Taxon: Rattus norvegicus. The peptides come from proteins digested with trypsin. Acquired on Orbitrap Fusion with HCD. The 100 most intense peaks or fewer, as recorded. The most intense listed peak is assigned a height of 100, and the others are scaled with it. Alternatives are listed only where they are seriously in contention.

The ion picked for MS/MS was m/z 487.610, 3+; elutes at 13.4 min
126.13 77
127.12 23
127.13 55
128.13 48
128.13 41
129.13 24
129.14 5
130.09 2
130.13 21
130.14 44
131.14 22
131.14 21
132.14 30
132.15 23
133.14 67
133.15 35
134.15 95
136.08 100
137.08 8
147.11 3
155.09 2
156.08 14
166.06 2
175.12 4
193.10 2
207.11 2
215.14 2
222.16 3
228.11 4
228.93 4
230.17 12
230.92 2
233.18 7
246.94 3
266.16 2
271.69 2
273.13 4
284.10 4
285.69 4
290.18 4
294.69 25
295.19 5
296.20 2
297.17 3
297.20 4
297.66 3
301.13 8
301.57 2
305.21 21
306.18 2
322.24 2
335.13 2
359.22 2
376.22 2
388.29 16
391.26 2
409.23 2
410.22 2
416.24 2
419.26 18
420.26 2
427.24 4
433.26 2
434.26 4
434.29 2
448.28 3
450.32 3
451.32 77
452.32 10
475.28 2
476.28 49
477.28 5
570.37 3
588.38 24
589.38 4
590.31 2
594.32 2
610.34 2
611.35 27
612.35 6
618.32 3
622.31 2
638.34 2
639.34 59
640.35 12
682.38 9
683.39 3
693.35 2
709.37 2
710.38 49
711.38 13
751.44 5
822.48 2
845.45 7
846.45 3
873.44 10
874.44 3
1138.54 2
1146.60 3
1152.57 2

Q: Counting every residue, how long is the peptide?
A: 7 residues in total.

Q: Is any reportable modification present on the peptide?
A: Yes, it bears a TMTpro tag on the N-terminus and a TMTpro tag on K7.

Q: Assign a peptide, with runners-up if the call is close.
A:
- [TMTpro]-NGYAYHK[TMTpro]: 0.99

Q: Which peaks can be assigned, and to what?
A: reporter (126.13); reporter (127.12); reporter (127.13); reporter (128.13); reporter (128.13); reporter (129.13); reporter (129.14); reporter (130.13); reporter (130.14); reporter (131.14); reporter (131.14); reporter (132.14); reporter (132.15); reporter (133.14); reporter (133.15); reporter (134.15); imm. Y (136.08); imm. Y isotope (137.08); int(YH-CO) (273.13); y2^2+ (294.69); y2^2+ isotope (295.19); int(YH) (301.13); cleaved tag (305.21); y3^2+ (376.22); a1 (391.26); b1 (419.26); b1 isotope (420.26); y1-NH3 (434.29); a2 (448.28); y1 (451.32); y1 isotope (452.32); b2 (476.28); b2 isotope (477.28); y2-H2O (570.37); y2 (588.38); y2 isotope (589.38); a3 (611.35); a3 isotope (612.35); b3-NH3 (622.31); b3 (639.34); b3 isotope (640.35); a4 (682.38); a4 isotope (683.39); b4-NH3 (693.35); b4 (710.38); b4 isotope (711.38); y3 (751.44); y4 (822.48); a5 (845.45); a5 isotope (846.45); b5 (873.44); b5 isotope (874.44)

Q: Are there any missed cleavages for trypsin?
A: No site was missed.

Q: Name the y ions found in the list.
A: y1, y2, y3 and y4.

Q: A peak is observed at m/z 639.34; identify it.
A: m/z 639.34 is identified as b3, representing the first 3 residues (NGY), charge 1+.

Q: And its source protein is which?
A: Contactin-1 (Cntn1, Q63198), residues 367 to 373.